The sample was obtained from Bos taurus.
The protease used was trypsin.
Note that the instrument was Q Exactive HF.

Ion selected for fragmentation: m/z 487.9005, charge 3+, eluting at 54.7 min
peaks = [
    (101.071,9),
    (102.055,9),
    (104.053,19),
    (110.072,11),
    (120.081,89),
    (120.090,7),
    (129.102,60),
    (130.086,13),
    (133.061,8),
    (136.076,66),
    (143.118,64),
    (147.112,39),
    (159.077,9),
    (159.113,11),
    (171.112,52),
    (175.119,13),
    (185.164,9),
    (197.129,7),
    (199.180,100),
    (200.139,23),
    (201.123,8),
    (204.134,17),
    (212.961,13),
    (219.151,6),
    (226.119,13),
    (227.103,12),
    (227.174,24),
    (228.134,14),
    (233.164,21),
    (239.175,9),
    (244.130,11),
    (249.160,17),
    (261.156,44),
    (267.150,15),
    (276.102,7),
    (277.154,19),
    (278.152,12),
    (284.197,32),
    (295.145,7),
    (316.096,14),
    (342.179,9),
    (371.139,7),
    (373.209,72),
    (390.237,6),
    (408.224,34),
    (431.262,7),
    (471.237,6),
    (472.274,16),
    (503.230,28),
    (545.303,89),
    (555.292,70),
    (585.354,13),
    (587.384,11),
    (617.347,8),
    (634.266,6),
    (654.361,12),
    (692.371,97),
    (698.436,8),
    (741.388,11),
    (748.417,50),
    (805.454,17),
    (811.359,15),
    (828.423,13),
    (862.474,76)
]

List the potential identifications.
AVQM[Oxidation]GMSSVFFNK (confidence 0.85); else AVQMGM[Oxidation]SSVFFNK (confidence 0.15)
Positional isomers that this scan does not fully resolve.

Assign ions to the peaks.
imm. Q	101.071
imm. M	104.053
imm. F	120.081
y(1)-H2O	129.102
y(1)-NH3	130.086
a(2)	143.118
y(1)	147.112
b(2)	171.112
y(2)-NH3	244.130
y(2)	261.156
int(GMS)	276.102
y(4)^2	278.152
y(3)	408.224
y(8)-H2O^2	471.237
b(5)	503.230
y(4)	555.292
b(6)	634.266
y(5)	654.361
y(6)	741.388
y(7)	828.423